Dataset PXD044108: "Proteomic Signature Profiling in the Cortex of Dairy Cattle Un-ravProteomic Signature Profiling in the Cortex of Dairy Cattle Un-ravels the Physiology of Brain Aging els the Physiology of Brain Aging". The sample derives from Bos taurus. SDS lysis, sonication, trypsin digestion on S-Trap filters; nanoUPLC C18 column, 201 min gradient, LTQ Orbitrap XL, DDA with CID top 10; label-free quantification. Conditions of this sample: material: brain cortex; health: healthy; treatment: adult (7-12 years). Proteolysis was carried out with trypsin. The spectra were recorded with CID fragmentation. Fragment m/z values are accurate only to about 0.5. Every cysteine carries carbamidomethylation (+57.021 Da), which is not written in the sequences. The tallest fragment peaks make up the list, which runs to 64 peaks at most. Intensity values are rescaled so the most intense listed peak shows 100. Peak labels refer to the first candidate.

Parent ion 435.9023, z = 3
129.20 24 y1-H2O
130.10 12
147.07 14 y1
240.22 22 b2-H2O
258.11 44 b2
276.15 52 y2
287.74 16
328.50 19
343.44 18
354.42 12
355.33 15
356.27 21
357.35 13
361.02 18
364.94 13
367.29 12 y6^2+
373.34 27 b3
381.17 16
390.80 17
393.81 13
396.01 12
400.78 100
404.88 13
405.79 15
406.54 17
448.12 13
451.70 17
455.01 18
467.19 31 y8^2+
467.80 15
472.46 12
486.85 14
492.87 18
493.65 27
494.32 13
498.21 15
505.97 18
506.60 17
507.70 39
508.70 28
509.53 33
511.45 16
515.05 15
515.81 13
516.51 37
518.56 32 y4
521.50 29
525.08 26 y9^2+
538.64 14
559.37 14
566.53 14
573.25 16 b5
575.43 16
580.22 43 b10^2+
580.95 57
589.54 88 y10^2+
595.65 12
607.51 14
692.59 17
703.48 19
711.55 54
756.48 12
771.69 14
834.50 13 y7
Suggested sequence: KEDVTSKLEEK
P(correct): 99%
PTMs: none
Chemical formula: C55H96N14O22
Monoisotopic mass: 1304.6824 Da
Error: +2.1 ppm
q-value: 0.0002
Protein match: Anillin (ANLN, A0AAA9T689)
Neutral mass: 1304.685 Da
Stretches of unproven order: S6-K7, L8-E9